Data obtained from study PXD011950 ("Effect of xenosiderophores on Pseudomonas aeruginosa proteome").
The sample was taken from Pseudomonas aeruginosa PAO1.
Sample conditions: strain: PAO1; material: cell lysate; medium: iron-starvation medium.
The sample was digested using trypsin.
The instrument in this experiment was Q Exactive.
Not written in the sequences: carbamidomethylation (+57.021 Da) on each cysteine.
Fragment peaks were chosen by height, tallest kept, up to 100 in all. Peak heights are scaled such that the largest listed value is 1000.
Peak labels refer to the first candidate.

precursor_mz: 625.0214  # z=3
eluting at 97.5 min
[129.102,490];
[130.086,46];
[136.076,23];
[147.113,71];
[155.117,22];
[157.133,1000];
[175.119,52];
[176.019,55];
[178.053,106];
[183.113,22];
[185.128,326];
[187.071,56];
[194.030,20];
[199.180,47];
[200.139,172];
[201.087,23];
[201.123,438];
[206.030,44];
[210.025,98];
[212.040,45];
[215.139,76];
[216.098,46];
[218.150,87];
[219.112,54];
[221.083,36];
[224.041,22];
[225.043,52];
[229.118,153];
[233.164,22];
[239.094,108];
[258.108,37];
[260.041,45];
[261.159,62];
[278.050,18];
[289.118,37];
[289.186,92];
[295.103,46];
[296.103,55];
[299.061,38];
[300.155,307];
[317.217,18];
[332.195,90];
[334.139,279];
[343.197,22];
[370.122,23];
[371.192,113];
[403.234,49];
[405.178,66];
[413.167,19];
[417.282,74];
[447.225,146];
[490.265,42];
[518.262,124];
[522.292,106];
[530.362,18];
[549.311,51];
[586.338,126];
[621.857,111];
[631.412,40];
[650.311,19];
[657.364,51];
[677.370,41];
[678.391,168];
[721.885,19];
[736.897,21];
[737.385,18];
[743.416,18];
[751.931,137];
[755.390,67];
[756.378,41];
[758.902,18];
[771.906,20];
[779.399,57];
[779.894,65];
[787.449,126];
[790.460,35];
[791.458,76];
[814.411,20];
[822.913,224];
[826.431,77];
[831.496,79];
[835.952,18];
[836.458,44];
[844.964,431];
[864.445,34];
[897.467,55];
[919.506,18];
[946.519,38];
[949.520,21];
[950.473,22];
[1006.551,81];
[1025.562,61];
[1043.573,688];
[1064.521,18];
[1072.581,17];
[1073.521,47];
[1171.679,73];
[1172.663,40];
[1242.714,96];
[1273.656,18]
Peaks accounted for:
147.113	y1
218.150	y2
289.186	y3
417.282	y4
530.362	y5
631.412	y6
831.496	y8
946.519	y9
1043.573	y10
522.292	y10++
586.338	y11++
1242.714	y12
621.857	y12++
678.391	y13++
751.931	y14++
787.449	y15++
844.964	y16++
185.128	b2
300.155	b3
371.192	b4
518.262	b5
129.102	y1-H2O
130.086	y1-NH3
200.139	y2-H2O
201.123	y2-NH3
1025.562	y10-H2O
835.952	y16-H2O++
836.458	y16-NH3++
157.133	a2
343.197	a4
490.265	a5
187.071	DA internal
201.087	AE internal
215.139	TL internal
219.112	AF internal
229.118	ID internal
233.164	FL-CO internal
261.159	FL internal
332.195	AFL internal
334.139	DAF internal
403.234	AFLA internal
413.167	PDAE internal
447.225	IDAF internal
Candidates:
- AIDAFLAKPDAETLKAAK 99%
Modifications: none | Chemical formula: C85H141N21O26 | Monoisotopic mass: 1872.0357 Da | Precursor mass error: +3.6 ppm | Backbone bonds with an ion: 15 of 17 | Protein match: Insulin-cleaving metalloproteinase outer membrane protein (icmP, Q9HW32) | Observed mass: 1872.042 Da | Stretches of unproven order: A1-I2, A11-E12